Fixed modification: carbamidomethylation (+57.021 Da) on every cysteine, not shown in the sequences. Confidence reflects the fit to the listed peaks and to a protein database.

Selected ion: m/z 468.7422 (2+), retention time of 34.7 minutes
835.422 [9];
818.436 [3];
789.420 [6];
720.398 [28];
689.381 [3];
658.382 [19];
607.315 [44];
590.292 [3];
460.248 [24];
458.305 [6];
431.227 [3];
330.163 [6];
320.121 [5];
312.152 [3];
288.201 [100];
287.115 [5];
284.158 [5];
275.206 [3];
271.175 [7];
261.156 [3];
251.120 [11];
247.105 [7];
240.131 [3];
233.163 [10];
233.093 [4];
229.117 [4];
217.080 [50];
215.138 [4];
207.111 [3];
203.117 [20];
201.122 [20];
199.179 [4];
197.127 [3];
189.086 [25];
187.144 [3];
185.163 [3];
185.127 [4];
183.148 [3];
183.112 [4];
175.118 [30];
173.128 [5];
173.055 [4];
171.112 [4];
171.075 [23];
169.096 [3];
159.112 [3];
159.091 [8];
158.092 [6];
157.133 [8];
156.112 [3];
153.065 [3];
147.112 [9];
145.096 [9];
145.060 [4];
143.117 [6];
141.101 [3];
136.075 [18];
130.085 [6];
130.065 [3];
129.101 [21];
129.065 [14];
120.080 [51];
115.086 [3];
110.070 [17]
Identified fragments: 175.118: y1 +R; 288.201: y2 +I; 460.248: y4 +GD; 607.315: y5 +F; 720.398: y6 +L; 835.422: y7 +D; 217.080: b2 +TD; 330.163: b3 +L; 158.092: y1-NH3; 271.175: y2-NH3; 590.292: y5-NH3; 312.152: b3-H2O; 189.086: a2; 145.060: internal GD-CO; 173.055: internal GD; 201.122: internal DL-CO; 229.117: internal DL; 233.163: internal LF-CO; 261.156: internal LF; 320.121: internal FGD; 120.080: immonium F
Candidate: TDLFGDIR [99%]
Modified residues: none
Chemical formula: C41H65N11O14
Calculated mass: 935.4712 Da
Precursor mass error: -1.5 ppm
Matched intensity: 59%
Observed mass: 935.470 Da
Order not fixed by the main ion series: G5-D6

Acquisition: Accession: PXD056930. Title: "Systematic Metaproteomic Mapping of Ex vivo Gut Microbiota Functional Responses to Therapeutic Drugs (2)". Sample details: organism: human gut metagenome; material: feces (ex vivo cultured gut microbiota). The proteins underwent trypsin digestion. The fragmentation method was HCD, and the measurements were made on Orbitrap Exploris 480.